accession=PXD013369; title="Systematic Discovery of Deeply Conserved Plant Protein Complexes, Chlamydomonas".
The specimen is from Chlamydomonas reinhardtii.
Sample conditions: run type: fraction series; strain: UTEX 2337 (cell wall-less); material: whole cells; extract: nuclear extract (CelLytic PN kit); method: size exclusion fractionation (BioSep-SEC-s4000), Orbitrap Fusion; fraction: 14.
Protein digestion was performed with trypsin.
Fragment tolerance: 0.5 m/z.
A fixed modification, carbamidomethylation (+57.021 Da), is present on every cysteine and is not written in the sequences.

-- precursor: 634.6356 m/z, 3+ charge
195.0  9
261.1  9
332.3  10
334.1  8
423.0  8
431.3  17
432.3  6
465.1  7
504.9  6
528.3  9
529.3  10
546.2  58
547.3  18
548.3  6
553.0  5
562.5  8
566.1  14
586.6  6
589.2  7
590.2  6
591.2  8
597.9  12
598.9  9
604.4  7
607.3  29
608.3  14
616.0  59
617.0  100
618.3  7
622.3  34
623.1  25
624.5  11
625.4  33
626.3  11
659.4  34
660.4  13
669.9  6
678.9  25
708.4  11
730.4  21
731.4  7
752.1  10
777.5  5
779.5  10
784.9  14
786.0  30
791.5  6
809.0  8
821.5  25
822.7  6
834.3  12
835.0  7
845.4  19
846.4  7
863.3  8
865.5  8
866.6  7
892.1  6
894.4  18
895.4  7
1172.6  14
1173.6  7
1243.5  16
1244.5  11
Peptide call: AYVCLTADYDALDVANK
Match confidence: 99%
Mods: only the fixed ones | Monoisotopic mass: 1900.8877 Da | Share of listed intensity explained: 56% | Cleavages seen: 13 of 16 | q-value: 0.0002 | Measured neutral mass: 1900.885 Da | Order not fixed by the main ion series: A1-Y2, C4-L5, N16-K17
Fragment assignments: {"261.1": "y2", "332.3": "y3", "334.1": "b3", "431.3": "y4", "432.3": "y4 M+1", "504.9": "y9++", "528.3": "y5-H2O", "529.3": "b9++ or y5-NH3", "546.2": "y5", "547.3": "y5 M+1", "562.5": "y10++", "586.6": "b10++", "597.9": "y11++", "607.3": "b5", "608.3": "b5 M+1", "622.3": "b11++", "659.4": "y6", "660.4": "y6 M+1", "669.9": "b12-H2O++", "678.9": "b12++", "708.4": "b6", "730.4": "y7", "731.4": "y7 M+1", "779.5": "b7", "784.9": "y14++", "786.0": "b14++", "821.5": "b15++", "834.3": "y15++", "845.4": "y8", "846.4": "y8 M+1", "894.4": "b8", "895.4": "b8 M+1", "1243.5": "b11", "1244.5": "b11 M+1"}